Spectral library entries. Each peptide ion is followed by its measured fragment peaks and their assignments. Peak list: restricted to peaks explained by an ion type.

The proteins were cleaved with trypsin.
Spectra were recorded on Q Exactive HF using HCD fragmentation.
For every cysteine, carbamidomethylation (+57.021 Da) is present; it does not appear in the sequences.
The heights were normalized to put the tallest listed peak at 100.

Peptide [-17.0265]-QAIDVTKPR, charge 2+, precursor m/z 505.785
155.082 7 a(2)
175.120 21 y(1)
201.124 9 int VT
229.118 19 int ID
255.146 7 y(2)-NH3
268.166 16 a(3)
272.172 40 y(2)
296.161 16 b(3)
300.696 13 y(5)^2
358.210 25 y(6)^2
400.268 25 y(3)
411.188 38 b(4)
414.751 7 y(7)^2
501.316 100 y(4)
600.383 40 y(5)
611.302 7 b(6)
698.390 5 y(6)-NH3
715.409 73 y(6)
ID confidence: very high

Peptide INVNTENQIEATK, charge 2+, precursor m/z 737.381
129.103 5 y(1)-H2O
147.113 7 y(1)
186.124 22 int NV-CO
200.140 11 a(2)
211.108 15 b(2)-NH3
214.119 14 int NV
216.100 4 int NT
228.134 100 b(2)
243.111 3 int NQ
248.161 11 y(2)
319.198 15 y(3)
327.203 10 b(3)
430.229 4 y(4)-H2O
448.241 21 y(4)
561.325 13 y(5)
565.274 3 y(10)-H2O^2
565.775 5 y(10)-NH3^2
672.351 5 y(6)-NH3
689.385 6 y(6)
768.358 3 b(7)-NH3
803.427 20 y(7)
914.459 4 y(8)-H2O
932.470 18 y(8)
1015.511 4 y(9)-H2O
1033.514 28 y(9)
1129.554 8 y(10)-H2O
1130.536 18 y(10)-NH3
1147.558 47 y(10)
1246.629 21 y(11)
1343.646 3 y(12)-NH3
1360.667 5 y(12)
ID confidence: very high

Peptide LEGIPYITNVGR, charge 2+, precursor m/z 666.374
136.077 5 Y immonium
159.076 2 int EG-CO
175.120 5 y(1)
187.072 2 int EG
215.139 14 a(2)
233.129 6 int PY-CO
243.134 28 b(2)
261.124 6 int PY
282.147 2 b(3)-H2O
300.156 46 b(3)
385.245 14 a(4)
413.237 2 b(4)
460.254 8 y(8)^2
546.300 8 y(5)
659.385 9 y(6)
688.363 2 int PYITNV
822.447 7 y(7)
902.477 4 y(8)-NH3
919.500 100 y(8)
1089.604 8 y(10)
ID confidence: very high

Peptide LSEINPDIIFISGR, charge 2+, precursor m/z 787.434
120.082 50 F immonium
173.129 14 a(2)
175.119 43 y(1)
183.113 30 b(2)-H2O
201.124 36 b(2)
312.157 28 b(3)-H2O
330.167 24 b(3)
579.329 12 y(5)
692.413 12 y(6)
1017.575 100 y(9)
1131.611 46 y(10)
ID confidence: very high

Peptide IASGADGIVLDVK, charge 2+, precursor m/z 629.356
129.103 57 y(1)-H2O
130.086 17 y(1)-NH3
147.114 51 y(1)
157.134 100 a(2)
159.077 42 int AS
185.129 78 b(2)
185.165 60 int IV-CO
213.160 22 int IV
216.099 28 int ASG
244.095 18 int GAD
246.181 36 y(2)
361.212 23 y(3)
474.293 29 y(4)
573.363 43 y(5)
743.472 37 y(7)
858.494 42 y(8)
929.524 21 y(9)
986.559 25 y(10)
1073.588 79 y(11)
1144.622 38 y(12)
ID confidence: very high